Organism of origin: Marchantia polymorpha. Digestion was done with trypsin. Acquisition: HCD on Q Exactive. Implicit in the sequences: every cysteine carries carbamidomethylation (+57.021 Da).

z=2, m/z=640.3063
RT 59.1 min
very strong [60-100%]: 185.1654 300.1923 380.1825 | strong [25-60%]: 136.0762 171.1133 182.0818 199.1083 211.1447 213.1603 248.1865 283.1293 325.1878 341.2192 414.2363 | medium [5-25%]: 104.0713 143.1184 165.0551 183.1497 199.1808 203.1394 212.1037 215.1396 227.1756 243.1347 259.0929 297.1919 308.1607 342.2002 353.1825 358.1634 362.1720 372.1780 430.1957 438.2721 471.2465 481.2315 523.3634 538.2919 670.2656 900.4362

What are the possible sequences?
VLEEVDNTPTY - high, 99%

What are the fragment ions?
[(182.08, "y_1"), (283.13, "y_2"), (380.18, "y_3"), (481.23, "y_4"), (213.16, "b_2"), (342.20, "b_3"), (471.25, "b_4"), (900.44, "b_8"), (362.17, "y_3-18"), (185.17, "a_2"), (358.16, "internal EEV"), (372.18, "internal LEE"), (430.20, "internal VDNT"), (136.08, "imm. Y")]

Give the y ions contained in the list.
y1, y2, y3 and y4.

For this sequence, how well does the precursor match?
A theoretical m/z of 640.3063 puts the error at +0.1 ppm.

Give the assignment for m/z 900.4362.
What appears at m/z 900.4362 is b_8, namely the first 8 residues (VLEEVDNT), charge 1+.